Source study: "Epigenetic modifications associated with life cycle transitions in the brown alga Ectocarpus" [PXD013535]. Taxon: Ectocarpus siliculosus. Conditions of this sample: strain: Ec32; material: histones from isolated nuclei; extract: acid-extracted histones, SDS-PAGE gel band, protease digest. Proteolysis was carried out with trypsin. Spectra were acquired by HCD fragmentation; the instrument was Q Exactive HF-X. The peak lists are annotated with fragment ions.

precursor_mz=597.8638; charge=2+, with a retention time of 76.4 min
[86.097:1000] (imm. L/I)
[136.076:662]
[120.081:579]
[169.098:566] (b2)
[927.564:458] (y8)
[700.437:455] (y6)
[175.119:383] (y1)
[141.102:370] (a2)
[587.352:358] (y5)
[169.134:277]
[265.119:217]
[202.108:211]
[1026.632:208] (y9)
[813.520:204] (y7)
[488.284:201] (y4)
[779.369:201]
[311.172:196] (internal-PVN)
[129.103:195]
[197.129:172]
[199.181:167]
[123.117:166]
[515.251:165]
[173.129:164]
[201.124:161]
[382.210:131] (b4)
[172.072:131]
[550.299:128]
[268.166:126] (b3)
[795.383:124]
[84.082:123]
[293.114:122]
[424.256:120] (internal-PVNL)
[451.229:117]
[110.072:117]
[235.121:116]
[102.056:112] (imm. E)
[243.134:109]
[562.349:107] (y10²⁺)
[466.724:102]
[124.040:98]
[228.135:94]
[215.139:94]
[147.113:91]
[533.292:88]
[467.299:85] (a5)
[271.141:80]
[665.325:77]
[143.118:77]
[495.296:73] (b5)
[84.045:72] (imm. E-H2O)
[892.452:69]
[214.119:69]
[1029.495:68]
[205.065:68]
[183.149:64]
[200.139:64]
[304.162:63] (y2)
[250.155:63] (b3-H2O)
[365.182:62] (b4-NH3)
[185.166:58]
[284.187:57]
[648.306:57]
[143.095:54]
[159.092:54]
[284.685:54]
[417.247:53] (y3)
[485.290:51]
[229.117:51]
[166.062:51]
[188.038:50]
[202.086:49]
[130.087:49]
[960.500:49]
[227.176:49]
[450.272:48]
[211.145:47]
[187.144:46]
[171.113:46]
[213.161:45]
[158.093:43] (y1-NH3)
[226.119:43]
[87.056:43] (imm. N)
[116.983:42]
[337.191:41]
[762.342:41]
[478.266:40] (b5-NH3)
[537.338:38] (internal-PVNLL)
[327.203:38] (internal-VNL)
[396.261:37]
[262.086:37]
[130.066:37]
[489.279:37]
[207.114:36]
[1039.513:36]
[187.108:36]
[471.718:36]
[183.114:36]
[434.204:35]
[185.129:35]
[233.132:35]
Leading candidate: APVNLLVALER (prob. 99%)
Modified residues: none | Formula: C54H95N15O15 | Calculated mass: 1193.7132 Da | Precursor error: -0.1 ppm | Backbone bonds with an ion: 10 of 10 | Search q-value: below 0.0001 | Order not fixed by the main ion series: none
Probable co-eluting peptide: GM(ox)SIM(ox)NSFINDVFER/3 at m/z 597.94, with b2 205.065, y3 451.229, y4 550.299, y5 665.325, y6 779.369, y7 892.452